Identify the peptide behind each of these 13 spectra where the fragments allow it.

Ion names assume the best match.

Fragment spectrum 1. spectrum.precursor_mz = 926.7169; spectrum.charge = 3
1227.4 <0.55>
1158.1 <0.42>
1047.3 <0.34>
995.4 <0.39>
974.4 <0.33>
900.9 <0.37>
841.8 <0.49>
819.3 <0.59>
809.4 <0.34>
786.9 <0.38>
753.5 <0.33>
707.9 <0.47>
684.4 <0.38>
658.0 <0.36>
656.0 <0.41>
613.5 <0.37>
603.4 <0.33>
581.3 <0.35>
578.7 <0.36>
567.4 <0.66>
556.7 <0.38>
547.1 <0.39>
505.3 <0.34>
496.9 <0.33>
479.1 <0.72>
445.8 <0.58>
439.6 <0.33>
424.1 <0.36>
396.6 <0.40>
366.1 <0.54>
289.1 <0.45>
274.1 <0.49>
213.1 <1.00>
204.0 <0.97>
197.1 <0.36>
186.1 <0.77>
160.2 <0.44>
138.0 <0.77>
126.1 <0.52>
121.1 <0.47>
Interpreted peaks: no ion series assigned
Assignment: unknown

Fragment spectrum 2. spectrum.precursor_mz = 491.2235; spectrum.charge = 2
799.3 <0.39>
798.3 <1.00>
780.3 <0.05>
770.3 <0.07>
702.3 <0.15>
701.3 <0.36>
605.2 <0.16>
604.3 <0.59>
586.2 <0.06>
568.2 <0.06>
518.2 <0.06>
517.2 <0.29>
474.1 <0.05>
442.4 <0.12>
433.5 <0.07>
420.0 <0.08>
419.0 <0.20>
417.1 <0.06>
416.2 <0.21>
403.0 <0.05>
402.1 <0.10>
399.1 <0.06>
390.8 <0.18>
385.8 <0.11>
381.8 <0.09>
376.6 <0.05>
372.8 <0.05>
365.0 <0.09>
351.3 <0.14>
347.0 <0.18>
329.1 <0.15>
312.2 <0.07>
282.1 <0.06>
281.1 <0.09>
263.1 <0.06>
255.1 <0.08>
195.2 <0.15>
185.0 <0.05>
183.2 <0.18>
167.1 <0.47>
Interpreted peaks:
* 183.2 = b2-98
* 255.1 = y2-17
* 263.1 = b2-18
* 281.1 = b2
* 312.2 = y3-17
* 329.1 = y3
* 351.3 = y7(2+)
* 385.8 = y8-98(2+)
* 399.1 = y4-17
* 416.2 = y4
* 417.1 = y4+i
* 442.4 = precursor-98(2+)
* 517.2 = y5
* 518.2 = y5+i
* 586.2 = y6-18
* 604.3 = y6
* 605.2 = y6+i
* 701.3 = y7
* 702.3 = y7+i
* 770.3 = y8-98
Assignment: LS(ph)PSTSGPR
ID confidence: 0.99
Runners-up: nothing close
Protein's organism: Mus musculus

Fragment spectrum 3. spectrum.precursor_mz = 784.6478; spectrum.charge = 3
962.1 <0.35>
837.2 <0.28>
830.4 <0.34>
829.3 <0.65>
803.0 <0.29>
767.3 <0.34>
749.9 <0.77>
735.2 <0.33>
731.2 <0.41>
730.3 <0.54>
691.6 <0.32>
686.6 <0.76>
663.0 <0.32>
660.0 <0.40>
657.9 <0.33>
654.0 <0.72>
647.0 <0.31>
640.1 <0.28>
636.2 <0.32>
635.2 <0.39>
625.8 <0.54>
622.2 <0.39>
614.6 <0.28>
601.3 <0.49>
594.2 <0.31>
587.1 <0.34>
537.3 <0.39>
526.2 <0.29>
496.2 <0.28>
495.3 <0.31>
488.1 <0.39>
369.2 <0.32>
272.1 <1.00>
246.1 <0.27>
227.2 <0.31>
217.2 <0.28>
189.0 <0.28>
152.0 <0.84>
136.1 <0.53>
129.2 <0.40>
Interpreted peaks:
* 189.0 = a2
* 217.2 = b2
* 272.1 = y2
* 488.1 = y4
* 601.3 = y5
* 730.3 = y6
* 803.0 = b13-18(2+)
* 829.3 = y7
* 830.4 = y7+i
Assignment: TDDS(ph)QETQDS(ph)QKVELSEPR
ID confidence: 0.60
Runners-up: TDDS(ph)QET(ph)QDSQKVELSEPR (prob. 0.30)
The peaks do not settle the modification site.
Protein's organism: Mus musculus

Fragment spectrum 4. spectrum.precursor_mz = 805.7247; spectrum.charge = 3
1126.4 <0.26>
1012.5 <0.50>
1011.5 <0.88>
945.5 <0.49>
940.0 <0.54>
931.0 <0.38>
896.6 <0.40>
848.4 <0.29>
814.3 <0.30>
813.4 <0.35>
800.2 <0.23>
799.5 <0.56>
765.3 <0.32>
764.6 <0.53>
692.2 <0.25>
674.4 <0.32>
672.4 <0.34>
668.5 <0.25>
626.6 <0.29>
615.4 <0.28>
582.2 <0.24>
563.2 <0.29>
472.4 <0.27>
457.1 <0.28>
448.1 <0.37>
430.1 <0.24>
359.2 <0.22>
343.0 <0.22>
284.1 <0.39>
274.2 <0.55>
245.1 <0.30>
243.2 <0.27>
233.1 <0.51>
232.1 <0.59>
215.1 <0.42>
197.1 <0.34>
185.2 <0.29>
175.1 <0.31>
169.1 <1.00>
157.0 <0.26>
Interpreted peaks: no ion series assigned
Assignment: no peptide assigned

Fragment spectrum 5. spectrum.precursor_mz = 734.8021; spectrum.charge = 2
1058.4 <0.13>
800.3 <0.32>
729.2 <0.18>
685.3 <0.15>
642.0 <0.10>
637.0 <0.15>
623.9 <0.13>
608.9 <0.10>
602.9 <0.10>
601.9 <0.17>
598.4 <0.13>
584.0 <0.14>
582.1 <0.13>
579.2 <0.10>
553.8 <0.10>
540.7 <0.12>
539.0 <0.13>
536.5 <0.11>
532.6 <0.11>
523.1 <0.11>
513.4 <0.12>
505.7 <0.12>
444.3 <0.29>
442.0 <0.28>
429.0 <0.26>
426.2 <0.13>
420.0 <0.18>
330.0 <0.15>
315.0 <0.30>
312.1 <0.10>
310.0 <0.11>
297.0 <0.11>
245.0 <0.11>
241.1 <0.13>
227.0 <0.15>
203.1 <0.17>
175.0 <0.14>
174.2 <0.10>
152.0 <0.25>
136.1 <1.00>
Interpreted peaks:
* 175.0 = y1
* 426.2 = y4-18
* 442.0 = b5
* 444.3 = y4
* 729.2 = y7-98
* 800.3 = y8-98
* 1058.4 = y10-98
Assignment: SAGPEEAS(ph)ESPTAR
ID confidence: 0.45
Runners-up: SAGPEEASES(ph)PTAR (prob. 0.40)
The peaks do not settle the modification site.
Protein's organism: Mus musculus

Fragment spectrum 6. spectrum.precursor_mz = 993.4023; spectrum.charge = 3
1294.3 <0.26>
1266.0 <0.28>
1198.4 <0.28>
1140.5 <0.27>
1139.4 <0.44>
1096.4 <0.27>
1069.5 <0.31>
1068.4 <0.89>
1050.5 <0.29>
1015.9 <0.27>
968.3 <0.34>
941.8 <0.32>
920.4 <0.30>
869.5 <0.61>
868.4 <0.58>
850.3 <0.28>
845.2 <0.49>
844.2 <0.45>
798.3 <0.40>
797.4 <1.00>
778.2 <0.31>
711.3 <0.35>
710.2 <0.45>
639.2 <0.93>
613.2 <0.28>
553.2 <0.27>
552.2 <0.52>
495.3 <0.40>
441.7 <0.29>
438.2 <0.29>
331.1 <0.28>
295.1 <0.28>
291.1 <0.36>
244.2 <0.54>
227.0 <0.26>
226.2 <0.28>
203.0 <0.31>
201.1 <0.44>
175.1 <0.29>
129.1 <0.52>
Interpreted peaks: no ion series assigned
Assignment: no reliable match

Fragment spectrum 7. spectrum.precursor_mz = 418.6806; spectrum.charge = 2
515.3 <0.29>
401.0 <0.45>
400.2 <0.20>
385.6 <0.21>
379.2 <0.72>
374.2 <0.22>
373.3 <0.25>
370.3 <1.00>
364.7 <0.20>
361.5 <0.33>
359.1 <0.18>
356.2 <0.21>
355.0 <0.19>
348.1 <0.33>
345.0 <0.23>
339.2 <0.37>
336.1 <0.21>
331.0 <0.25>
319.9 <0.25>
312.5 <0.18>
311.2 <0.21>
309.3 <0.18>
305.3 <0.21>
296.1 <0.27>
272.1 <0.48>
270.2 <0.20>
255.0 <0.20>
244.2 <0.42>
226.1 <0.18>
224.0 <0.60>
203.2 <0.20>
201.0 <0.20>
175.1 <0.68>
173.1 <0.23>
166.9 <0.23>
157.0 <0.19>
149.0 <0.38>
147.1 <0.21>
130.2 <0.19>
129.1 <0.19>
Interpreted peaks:
* 129.1 = y1-18
* 147.1 = y1
* 224.0 = b3-98
* 226.1 = y2-18
* 244.2 = y2
* 331.0 = y3
* 515.3 = y5
Assignment: S(ph)PGPSSPK
ID confidence: 0.99
Runners-up: nothing close
Protein's organism: Mus musculus

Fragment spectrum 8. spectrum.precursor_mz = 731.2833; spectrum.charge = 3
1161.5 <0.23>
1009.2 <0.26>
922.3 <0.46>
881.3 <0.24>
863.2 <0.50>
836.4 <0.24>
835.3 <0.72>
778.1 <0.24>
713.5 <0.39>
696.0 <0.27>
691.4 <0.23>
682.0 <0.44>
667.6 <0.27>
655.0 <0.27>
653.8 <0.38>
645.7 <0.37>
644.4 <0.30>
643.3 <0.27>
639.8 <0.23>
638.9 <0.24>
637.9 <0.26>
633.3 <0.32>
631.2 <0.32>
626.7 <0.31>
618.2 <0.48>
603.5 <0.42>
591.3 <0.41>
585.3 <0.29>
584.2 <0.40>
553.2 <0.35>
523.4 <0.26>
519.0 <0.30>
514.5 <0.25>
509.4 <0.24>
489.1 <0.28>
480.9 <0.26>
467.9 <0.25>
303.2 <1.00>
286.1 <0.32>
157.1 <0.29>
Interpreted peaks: no ion series assigned
Assignment: none found

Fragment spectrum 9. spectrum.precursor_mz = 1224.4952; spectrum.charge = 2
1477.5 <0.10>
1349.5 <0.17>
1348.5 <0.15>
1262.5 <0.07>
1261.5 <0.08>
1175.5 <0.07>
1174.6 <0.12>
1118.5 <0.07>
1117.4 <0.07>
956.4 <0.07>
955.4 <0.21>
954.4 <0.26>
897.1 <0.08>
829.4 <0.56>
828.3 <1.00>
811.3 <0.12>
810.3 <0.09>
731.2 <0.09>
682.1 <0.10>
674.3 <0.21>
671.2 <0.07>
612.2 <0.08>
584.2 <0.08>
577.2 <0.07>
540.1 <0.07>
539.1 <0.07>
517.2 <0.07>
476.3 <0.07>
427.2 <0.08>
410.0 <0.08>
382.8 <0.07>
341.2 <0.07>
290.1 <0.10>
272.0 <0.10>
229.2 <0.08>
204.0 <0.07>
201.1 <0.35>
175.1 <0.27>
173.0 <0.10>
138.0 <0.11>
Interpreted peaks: no ion series assigned
Assignment: no confident match

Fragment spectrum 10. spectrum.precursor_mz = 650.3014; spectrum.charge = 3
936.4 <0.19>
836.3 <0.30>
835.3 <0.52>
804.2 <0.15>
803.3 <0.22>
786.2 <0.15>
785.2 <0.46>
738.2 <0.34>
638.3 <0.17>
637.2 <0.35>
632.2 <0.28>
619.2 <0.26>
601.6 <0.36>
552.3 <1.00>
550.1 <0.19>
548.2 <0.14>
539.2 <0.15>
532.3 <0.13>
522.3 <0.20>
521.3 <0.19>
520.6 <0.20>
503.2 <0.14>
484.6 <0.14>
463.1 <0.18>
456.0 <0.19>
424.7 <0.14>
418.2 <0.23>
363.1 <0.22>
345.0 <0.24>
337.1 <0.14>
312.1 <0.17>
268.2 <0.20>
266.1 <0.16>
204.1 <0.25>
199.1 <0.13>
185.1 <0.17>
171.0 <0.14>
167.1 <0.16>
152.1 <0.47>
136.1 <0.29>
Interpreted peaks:
* 185.1 = b2
* 204.1 = y2
* 418.2 = y9(2+)
* 463.1 = y5
* 548.2 = b5
* 550.1 = y6
* 619.2 = b6
* 637.2 = y7
* 638.3 = y7+i
* 738.2 = y8
* 785.2 = b8-18
* 786.2 = b8-18+i
* 803.3 = b8
* 835.3 = y9
* 836.3 = y9+i
* 936.4 = y10
Assignment: SPS(ph)PVAPSPLTPTSSSGDGK
ID confidence: 0.40
Runners-up: SPSPVAPS(ph)PLTPTSSSGDGK (prob. 0.35); S(ph)PSPVAPSPLTPTSSSGDGK (prob. 0.20)
The peaks do not settle the modification site.
Protein's organism: Mus musculus

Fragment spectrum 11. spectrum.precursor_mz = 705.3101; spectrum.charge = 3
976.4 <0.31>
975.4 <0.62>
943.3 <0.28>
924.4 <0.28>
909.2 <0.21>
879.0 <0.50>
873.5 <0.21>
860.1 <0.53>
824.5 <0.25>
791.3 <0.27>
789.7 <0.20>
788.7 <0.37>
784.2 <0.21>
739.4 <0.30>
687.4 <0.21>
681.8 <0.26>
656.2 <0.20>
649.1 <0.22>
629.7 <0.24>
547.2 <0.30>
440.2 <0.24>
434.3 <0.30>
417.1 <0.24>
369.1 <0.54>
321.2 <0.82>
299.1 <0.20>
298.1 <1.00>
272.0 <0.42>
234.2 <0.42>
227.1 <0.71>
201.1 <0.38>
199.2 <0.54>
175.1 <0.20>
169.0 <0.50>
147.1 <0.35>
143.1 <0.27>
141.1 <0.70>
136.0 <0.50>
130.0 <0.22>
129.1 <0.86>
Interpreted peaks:
* 129.1 = y1-18
* 141.1 = a2
* 147.1 = y1
* 169.0 = b2
* 234.2 = y2
* 298.1 = b3
* 321.2 = y3
* 369.1 = b4
* 434.3 = y4
* 440.2 = b5
* 629.7 = y11(2+)
* 681.8 = y19(3+)
* 687.4 = y12(2+)
* 739.4 = y14-98(2+)
* 784.2 = b15(2+)
* 788.7 = y14(2+)
* 791.3 = y7
* 824.5 = y16-98(2+)
* 860.1 = y17-98(2+)
* 873.5 = y16(2+)
* 909.2 = y17(2+)
* 924.4 = y18-98(2+)
* 975.4 = y9-98 or b19-18(2+)
Assignment: APEAAVSDDGKS(ph)DDELLSSK
ID confidence: 0.95
Runners-up: nothing close
Protein's organism: Mus musculus

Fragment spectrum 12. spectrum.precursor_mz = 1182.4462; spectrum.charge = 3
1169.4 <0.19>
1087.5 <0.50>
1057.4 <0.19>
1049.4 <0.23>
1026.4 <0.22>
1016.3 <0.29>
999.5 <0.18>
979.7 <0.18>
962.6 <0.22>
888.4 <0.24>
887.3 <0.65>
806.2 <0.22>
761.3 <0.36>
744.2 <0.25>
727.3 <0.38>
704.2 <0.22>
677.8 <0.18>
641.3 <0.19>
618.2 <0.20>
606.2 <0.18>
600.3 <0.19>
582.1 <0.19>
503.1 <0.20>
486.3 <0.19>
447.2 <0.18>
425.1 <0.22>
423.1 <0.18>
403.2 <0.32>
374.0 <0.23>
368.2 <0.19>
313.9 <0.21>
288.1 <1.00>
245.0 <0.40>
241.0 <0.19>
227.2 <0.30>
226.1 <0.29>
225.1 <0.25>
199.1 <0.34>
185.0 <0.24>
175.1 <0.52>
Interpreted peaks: no ion series assigned
Assignment: unknown

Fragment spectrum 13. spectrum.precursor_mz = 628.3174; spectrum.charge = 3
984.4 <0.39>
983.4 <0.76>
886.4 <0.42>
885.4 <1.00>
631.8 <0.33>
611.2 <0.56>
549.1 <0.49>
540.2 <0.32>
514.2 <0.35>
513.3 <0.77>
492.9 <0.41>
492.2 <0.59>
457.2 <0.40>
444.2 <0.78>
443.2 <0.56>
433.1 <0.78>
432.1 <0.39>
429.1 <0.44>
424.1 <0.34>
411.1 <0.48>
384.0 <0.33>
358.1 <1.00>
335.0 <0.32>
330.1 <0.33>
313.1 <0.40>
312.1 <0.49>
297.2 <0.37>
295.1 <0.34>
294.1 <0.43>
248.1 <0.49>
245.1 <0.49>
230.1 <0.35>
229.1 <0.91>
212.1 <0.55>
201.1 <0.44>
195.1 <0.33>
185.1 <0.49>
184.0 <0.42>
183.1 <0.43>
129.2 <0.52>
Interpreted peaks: no ion series assigned
Assignment: unassigned

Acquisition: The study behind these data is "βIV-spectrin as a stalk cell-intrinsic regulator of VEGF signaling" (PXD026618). The sample material stems from Mus musculus. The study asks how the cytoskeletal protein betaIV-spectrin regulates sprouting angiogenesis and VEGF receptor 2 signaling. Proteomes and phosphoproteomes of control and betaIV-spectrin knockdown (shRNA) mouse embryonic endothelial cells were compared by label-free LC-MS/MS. The measurements were made on Orbitrap Fusion Lumos. Fragment masses are of low resolution, good to about 0.5 m/z.